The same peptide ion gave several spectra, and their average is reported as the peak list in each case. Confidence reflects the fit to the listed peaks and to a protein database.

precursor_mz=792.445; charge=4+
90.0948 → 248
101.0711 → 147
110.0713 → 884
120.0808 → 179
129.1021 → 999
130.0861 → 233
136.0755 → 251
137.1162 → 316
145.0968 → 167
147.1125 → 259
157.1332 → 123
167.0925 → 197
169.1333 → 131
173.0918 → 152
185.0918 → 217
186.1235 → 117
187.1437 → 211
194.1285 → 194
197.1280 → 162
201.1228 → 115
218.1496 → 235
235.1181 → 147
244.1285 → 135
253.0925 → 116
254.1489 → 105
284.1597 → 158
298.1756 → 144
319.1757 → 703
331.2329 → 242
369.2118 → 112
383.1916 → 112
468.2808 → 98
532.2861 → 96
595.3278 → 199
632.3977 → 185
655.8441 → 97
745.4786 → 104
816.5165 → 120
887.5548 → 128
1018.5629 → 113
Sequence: TK(hib)PHVNVGTIGHVDHGKTTLTAAITTVLAK, probability 0.40 or TKPHVNVGTIGHVDHGK(hib)TTLTAAITTVLAK, probability 0.15
Same sequence; the site is what is uncertain.
Fragment annotation (best match): 110.07 immonium H, 129.10 y1-H2O, 130.09 y1-NH3, 147.11 y1, 201.12 y2-NH3, 218.15 y2, 244.13 int(TAA), 298.18 b2-H2O, 331.23 y3, 532.29 b4-H2O, 632.40 y6, 655.84 b12-NH3++, 745.48 y7, 816.52 y8, 887.55 y9

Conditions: In terms of species, the sample is from Escherichia coli. The spectra were recorded with HCD fragmentation.